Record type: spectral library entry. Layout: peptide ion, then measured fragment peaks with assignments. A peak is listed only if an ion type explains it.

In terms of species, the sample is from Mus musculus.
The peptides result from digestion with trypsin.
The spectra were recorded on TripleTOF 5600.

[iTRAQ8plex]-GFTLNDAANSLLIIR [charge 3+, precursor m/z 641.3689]
158.090;0.18 "y1-NH3"
175.118;0.74 "y1"
186.086;0.12 "int. AN"
202.083;0.19 "int. NS"
227.176;0.16 "int. LL"
228.133;0.16 "int. LN"
230.076;0.15 "int. ND"
271.179;0.19 "y2-NH3"
288.204;0.30 "y2"
305.211;0.31 "whole tag"
314.206;0.12 "int. SLL"
315.168;0.17 "int. NSL"
362.228;0.67 "b1"
401.289;0.42 "y3"
481.306;0.64 "a2"
509.302;0.81 "b2"
514.370;0.68 "y4"
582.350;0.22 "a3"
592.339;1.00 "b3-H2O"
610.349;0.98 "b3"
627.451;0.51 "y5"
714.491;0.72 "y6"
723.435;0.40 "b4"
810.519;0.11 "y7-H2O"
811.516;0.24 "y7-NH3"
828.526;0.76 "y7"
837.472;0.29 "b5"
882.539;0.27 "y8-NH3"
899.574;0.76 "y8"
952.504;0.18 "b6"
970.603;0.48 "y9"
1006.499;0.12 "b7-NH3"
1023.534;0.11 "b7"
1068.614;0.18 "y10-NH3"
1085.637;0.26 "y10"
1094.576;0.14 "b8"
1199.697;0.20 "y11"
Conf.: 99%

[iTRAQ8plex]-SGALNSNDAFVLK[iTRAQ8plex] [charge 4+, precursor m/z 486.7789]
202.083;0.17 "int. NS"
228.135;0.06 "int. LN"
305.209;0.15 "whole tag"
317.108;0.15 "int. SND"
364.245;0.05 "a1"
392.239;0.19 "b1"
431.151;0.06 "int. NSND"
431.250;0.17 "b2-H2O"
449.262;0.67 "b2"
451.317;0.96 "y1"
492.307;0.40 "a3"
502.280;0.06 "b3-H2O"
520.303;1.00 "b3"
564.399;0.39 "y2"
633.383;0.69 "b4"
663.464;0.14 "y3"
747.425;0.24 "b5"
816.450;0.05 "b6-H2O"
1046.502;0.06 "b8-NH3"
1063.532;0.07 "b8"
1117.555;0.05 "b9-NH3"
1134.570;0.10 "b9"
Conf.: 99%

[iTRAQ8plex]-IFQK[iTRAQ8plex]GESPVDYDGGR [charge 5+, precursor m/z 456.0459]
136.076;0.76 "imm(Y)"
158.094;0.16 "y1-NH3"
175.120;0.56 "y1"
289.161;0.52 "y3"
390.301;0.29 "a1"
404.182;0.11 "y4"
418.292;1.00 "b1"
567.247;0.27 "y5"
583.363;0.12 "b5-NH3++"
682.277;0.34 "y6"
1125.729;0.13 "b4"
Conf.: 99%

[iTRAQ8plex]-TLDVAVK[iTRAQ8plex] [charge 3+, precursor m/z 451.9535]
305.210;0.14 "whole tag"
378.264;0.03 "a1"
406.256;0.14 "b1"
491.343;0.02 "a2"
519.344;0.10 "b2"
550.379;0.11 "y2"
616.368;0.03 "b3-H2O"
621.416;0.06 "y3"
634.366;1.00 "b3"
733.449;0.10 "b4"
804.481;0.10 "b5"
Conf.: 90%

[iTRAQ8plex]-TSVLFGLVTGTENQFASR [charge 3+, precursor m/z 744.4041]
158.092;0.37 "y1-NH3"
175.120;0.74 "y1"
333.186;0.37 "y3"
406.263;0.30 "b1"
475.290;0.45 "b2-H2O"
480.259;0.37 "y4"
493.284;0.37 "b2"
564.362;0.53 "a3"
574.353;0.72 "b3-H2O"
592.354;0.89 "b3"
608.327;0.30 "y5"
705.433;1.00 "b4"
755.368;0.22 "y14-NH3++"
824.517;0.24 "a5"
851.395;0.36 "y7"
852.509;0.26 "b5"
909.544;0.41 "b6"
991.452;0.27 "y9-H2O"
1009.466;0.97 "y9"
1022.627;0.74 "b7"
1110.522;0.74 "y10"
1121.689;0.28 "b8"
1191.581;0.27 "y11-H2O"
Conf.: 99%